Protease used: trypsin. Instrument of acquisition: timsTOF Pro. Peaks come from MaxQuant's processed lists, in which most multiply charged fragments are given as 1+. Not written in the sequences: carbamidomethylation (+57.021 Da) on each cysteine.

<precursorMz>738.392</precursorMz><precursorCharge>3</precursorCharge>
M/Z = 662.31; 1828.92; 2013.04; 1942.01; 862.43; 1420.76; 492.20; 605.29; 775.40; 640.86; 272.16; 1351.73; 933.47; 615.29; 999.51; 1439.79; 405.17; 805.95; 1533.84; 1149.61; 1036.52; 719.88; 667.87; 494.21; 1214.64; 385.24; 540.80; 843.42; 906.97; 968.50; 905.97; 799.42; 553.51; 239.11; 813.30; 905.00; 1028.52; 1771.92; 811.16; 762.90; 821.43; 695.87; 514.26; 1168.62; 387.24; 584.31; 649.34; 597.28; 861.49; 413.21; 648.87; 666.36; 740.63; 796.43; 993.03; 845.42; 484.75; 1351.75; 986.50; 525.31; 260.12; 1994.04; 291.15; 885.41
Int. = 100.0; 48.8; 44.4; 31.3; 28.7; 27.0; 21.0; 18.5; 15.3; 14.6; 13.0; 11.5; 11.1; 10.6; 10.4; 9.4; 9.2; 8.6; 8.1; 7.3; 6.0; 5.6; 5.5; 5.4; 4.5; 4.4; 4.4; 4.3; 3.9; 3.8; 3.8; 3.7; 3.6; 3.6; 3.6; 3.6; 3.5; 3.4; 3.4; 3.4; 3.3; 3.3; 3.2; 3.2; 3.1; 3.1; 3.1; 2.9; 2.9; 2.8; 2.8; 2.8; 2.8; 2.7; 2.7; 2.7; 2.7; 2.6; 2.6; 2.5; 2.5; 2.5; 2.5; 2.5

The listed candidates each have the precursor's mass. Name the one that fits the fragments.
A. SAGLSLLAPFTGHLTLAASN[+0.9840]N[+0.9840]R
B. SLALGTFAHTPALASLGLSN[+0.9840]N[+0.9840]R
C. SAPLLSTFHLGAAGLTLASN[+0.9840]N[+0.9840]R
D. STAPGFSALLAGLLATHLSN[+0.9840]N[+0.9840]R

Answer: B
Matched b and y ion counts: 4 for A, 21 for B, 4 for C and 7 for D.

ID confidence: secure
Fragment annotation: {"239.11": "internal-HT", "272.16": "b3+", "385.24": "b4+", "405.17": "y3+", "492.20": "y4+", "525.31": "b6-H2O+", "584.31": "b12++", "605.29": "y5+", "640.86": "b13++", "649.34": "y13-H2O++", "662.31": "y6+", "719.88": "b15++", "775.40": "y7+", "861.49": "b18++", "862.43": "y8+", "905.00": "b19++", "905.97": "y18-H2O++", "933.47": "y9+", "999.51": "b10+", "1028.52": "y10-H2O+", "1149.61": "b12-H2O+", "1214.64": "y12+", "1351.73": "b14+", "1420.76": "b15-H2O+", "1533.84": "b16-H2O+", "1771.92": "y17+", "1828.92": "y18+", "1942.01": "y19+", "2013.04": "y20+"}